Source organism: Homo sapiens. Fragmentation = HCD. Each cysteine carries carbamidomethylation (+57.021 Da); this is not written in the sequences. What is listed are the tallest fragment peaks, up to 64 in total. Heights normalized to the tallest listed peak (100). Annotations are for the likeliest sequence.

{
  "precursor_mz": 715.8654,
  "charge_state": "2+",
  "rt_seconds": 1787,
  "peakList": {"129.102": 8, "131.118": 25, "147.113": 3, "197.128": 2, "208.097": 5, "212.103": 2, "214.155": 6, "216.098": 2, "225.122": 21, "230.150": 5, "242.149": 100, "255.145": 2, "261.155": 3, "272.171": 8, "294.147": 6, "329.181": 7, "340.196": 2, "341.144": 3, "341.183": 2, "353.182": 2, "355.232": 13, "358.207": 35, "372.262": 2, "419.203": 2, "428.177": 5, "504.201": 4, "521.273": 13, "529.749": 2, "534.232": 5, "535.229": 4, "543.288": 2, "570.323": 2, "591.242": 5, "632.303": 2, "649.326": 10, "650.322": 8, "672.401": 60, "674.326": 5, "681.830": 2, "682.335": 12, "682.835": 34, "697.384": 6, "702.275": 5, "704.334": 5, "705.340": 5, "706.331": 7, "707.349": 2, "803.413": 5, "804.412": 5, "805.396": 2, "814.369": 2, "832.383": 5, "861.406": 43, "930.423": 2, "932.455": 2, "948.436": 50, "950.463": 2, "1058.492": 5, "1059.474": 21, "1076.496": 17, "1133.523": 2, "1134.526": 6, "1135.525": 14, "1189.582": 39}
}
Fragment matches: 129.102 [y1-H2O], 147.113 [y1], 212.103 [internal PN], 214.155 [a2], 216.098 [internal QS], 225.122 [b2-NH3], 242.149 [b2], 261.155 [y2], 329.181 [internal IQS], 340.196 [y3-H2O], 341.144 [internal PDQ], 341.183 [y3-NH3], 355.232 [b3], 358.207 [y3], 428.177 [internal QSPD], 521.273 [y4], 529.749 [y9-H2O^2], 570.323 [b5], 632.303 [y5-NH3], 649.326 [y5], 650.322 [y11-H2O^2], 707.349 [precursor-NH3^2], 861.406 [y7], 930.423 [y8-H2O], 948.436 [y8], 1058.492 [y9-H2O], 1059.474 [y9-NH3], 1076.496 [y9], 1189.582 [y10]
Potential peptides:
1. LQIQSPDQYPNK: confident
Elemental formula: C63H99N17O21
Intensity explained: 62%
Protein match: F-box only protein 5 (FBXO5, Q9UKT4)
Residues: 178-189
Species: Homo sapiens
Observed mass: 1429.716 Da
Order not fixed by the main ion series: L1-Q2, P6-D7